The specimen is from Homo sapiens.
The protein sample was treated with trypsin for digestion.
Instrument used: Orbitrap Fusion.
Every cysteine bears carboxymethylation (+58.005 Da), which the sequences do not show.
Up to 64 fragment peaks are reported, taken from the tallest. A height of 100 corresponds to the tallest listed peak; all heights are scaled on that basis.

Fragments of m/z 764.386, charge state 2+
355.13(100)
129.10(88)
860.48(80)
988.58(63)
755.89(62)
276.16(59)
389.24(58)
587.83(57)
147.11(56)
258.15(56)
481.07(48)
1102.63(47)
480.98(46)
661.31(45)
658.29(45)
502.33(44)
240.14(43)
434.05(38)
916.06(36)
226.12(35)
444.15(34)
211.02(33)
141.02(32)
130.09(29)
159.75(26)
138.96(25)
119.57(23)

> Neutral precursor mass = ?
M = (m/z − 1.00728) × 2 = 1526.757 Da.

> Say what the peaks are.
mz,ion
147.11,y1
276.16,y2
389.24,y3
502.33,y4
860.48,y7
988.58,y8
1102.63,y9
355.13,b3
129.10,y1-H2O
130.09,y1-NH3
258.15,y2-H2O
755.89,precursor-NH3^2

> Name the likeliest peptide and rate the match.
- (pyro)-QQDANKETQLLEK: 0.99